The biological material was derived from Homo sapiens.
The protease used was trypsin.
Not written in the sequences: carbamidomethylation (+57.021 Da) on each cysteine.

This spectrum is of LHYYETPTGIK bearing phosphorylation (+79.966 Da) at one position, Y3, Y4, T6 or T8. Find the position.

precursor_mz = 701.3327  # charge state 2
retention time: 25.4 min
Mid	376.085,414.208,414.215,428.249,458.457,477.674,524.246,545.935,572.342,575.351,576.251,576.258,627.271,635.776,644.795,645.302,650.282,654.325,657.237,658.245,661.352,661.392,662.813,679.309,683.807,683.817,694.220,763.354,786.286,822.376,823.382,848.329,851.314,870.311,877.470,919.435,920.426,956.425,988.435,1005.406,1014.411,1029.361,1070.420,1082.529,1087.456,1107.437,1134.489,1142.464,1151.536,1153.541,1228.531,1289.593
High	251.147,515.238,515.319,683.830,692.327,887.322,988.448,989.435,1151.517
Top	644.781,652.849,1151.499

The modification is located at Y4, i.e. LHYY[Phospho]ETPTGIK. Supporting ion data: b3 at 414.215 and y8 at 988.435. Fit: Y4, not Y3. ion(s): b4 at 657.237 and b5 at 786.286 | fits: Y4 | does not fit: T6. Placement on Y4 fits y5 at 515.319, b5 at 786.286 and b6 at 887.322; placement on T8 does not.

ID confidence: 90%
Fragment assignments: 251.147 = b2, 414.215 = b3, 515.319 = y5, 576.258 = y9++, 635.776 = y10-H2O++, 644.781 = y10++, 657.237 = b4, 692.327 = parent-H2O++, 786.286 = b5, 887.322 = b6, 988.435 = y8, 1134.489 = y9-NH3, 1142.464 = b9, 1151.499 = y9